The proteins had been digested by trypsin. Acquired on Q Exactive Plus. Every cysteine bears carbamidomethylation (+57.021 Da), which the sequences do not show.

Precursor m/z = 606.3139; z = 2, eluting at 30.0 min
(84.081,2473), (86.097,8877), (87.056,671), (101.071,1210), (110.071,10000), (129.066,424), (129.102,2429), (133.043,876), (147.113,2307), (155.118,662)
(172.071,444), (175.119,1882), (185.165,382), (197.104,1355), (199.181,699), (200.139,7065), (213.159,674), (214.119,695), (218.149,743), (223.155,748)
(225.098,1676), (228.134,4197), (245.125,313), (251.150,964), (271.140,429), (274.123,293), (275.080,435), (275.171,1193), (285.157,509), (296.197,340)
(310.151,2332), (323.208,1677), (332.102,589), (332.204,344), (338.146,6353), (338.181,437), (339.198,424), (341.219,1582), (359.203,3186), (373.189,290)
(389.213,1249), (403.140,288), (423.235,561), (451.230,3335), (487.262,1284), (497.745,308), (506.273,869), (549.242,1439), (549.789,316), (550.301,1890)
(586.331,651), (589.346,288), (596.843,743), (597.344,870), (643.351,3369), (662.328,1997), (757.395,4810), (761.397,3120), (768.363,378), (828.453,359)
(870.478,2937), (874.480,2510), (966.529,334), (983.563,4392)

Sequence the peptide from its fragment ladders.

With m/z 606.3139 and charge 2+, the precursor has a neutral mass of 1210.613 Da.

From the C-terminus, the y series, with water plus one proton (19.018) as its origin:
y1 147.113: +128.095 = K
y2 218.149: +71.036 = A
y3 275.171: +57.022 = G
y4 389.213: +114.042 = N
y5 549.242: +160.029 = C(+57.02)
y6 662.328: +113.086 = L/I
y7 761.397: +99.069 = V
y8 874.480: +113.083 = L/I
End of the y ladder to MH+: 337.14 = an unread stretch

Reading the b ions from the N-terminus, with a proton (1.007) as the start:
b 338.146: +337.139 = an unread stretch
b 451.230: +113.084 = L/I
b 550.301: +99.071 = V

Reading, N- to C-terminus: {337.139}LVLCNGAK (unresolved stretches are given as masses). Each L may be isoleucine.

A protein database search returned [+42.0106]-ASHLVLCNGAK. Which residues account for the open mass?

337.139: [+42.0106]-ASH, 337.139 by calculation
Whole peptide: calculated 1210.613 Da, measured 1210.613.

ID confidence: 99%
Peak annotations: imm H at 110.071, imm L/I at 86.097, y2-H2O at 200.139, b3 at 338.146, b4 at 451.230, y7 at 761.397, y8 at 874.480, imm K-NH3 at 84.081, y1-H2O at 129.102, a3 at 310.151, y1 at 147.113, y6 at 662.328, b5 at 550.301, internal-SH at 225.098, y5 at 549.242, internal-SH-CO at 197.104, y4 at 389.213, internal-GA-CO at 101.071, y3 at 275.171, internal-HL at 251.150, imm C(cam) at 133.043, y9(2+) at 506.273, internal-HL-CO at 223.155, y2 at 218.149, internal-LV at 213.159, imm N at 87.056, internal-CNG at 332.102, a4 at 423.235, internal-NG at 172.071, internal-SHL at 338.181, internal-CN at 275.080, internal-GA at 129.066, internal-LV-CO at 185.165, y10(2+) at 549.789, b9(2+) at 497.745, internal-LC at 274.123, internal-VLC at 373.189, internal-CNGA at 403.140
Likely interfering peptide: QVLLNGVQPSR (2+, m/z 605.85): y1 at 175.119, b2 at 228.134, b3 at 341.219, y3 at 359.203, y4 at 487.262, y5 at 586.331, y6 at 643.351, y7 at 757.395, y8 at 870.478, y9 at 983.563